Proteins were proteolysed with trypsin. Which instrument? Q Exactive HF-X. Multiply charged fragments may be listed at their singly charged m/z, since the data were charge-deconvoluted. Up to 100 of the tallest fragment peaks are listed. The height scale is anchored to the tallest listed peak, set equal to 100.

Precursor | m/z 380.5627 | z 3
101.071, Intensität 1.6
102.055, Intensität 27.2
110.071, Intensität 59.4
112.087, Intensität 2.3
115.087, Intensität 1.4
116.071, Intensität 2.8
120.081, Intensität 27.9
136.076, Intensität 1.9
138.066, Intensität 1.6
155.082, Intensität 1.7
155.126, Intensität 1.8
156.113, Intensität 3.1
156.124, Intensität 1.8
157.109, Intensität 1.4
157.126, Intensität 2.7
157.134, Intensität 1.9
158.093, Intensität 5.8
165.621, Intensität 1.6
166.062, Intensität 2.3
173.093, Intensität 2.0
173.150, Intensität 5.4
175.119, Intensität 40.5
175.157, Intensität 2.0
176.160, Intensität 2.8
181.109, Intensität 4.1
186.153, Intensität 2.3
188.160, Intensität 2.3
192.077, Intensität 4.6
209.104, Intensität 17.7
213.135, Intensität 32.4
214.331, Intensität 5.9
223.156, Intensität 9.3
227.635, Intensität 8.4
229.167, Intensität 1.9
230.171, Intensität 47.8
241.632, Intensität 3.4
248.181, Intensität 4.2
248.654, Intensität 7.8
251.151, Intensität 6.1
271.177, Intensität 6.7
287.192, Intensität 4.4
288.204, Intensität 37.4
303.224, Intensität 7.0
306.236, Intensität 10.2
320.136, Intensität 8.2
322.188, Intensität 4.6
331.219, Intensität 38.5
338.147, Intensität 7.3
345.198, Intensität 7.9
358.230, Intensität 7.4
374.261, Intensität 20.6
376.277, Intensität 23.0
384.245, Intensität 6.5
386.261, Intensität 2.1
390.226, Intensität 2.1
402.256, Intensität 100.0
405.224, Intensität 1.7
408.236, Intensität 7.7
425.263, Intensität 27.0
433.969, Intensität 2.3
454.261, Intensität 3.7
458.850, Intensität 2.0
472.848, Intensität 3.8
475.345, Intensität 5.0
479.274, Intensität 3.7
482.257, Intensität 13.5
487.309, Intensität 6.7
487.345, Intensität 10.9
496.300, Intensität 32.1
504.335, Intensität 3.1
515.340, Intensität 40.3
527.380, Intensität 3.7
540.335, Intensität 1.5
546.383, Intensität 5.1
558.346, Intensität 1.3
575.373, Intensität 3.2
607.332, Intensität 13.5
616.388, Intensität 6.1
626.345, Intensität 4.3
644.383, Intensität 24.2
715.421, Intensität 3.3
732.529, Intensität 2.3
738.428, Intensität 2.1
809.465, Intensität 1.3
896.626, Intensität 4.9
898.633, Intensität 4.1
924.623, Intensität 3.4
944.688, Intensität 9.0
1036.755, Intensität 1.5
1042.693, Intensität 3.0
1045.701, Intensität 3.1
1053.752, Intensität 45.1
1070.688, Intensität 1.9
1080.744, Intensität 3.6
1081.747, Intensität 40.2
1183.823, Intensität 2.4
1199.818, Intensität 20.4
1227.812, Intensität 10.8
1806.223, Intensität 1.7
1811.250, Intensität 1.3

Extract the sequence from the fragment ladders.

In neutral form, the 3+ precursor at m/z 380.5627 has a mass of 1138.666 Da.

From a start of water plus a proton (19.018), the y ions read from the C-terminal end:
y1 175.119: +156.101 = R
y2 288.204: +113.085 = L/I
y3 425.263: +137.059 = H
y4 496.300: +71.037 = A
y6 738.428: +242.128 = tentatively E + L/I, order unknown
y7 809.465: +71.037 = A
From: last y ion; to: whole peptide (MH+); difference: 330.21 = T with the terminal +229.16

b series, read from the N-terminus, beginning at a proton (1.007):
b1 331.219: +330.212 = T with the terminal +229.16
b2 402.256: +71.037 = A
b3 515.340: +113.084 = L/I
b4 644.383: +129.043 = E
b5 715.421: +71.038 = A
The whole peptide (MH+ - H2O) lies 406.24 above the last b ion, matching residues left unassigned

Result: (+229.16)-TALEAHIR, 1138.666 Da (calculated). Telling L from I takes more than these masses.

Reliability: 99%
Fragment matches:
imm(E)	102.055
imm(H)	110.071
imm(R-NH3)	112.087
y1-H2O	157.109
y1-NH3	158.093
y1	175.119
AH-CO internal	181.109
AH internal	209.104
y3 2+	213.135
HI-CO internal	223.156
intact tag	230.171
y4 2+	248.654
HI internal	251.151
y2-NH3	271.177
y2	288.204
a1	303.224
EAH-H2O internal	320.136
AHI internal	322.188
b1	331.219
EAH internal	338.147
a2	374.261
b2-H2O	384.245
b2	402.256
y3-NH3	408.236
y3	425.263
y4-NH3	479.274
a3	487.345
y4	496.300
b3	515.340
y5-H2O	607.332
a4	616.388
b4	644.383
b5	715.421
y6	738.428
y7	809.465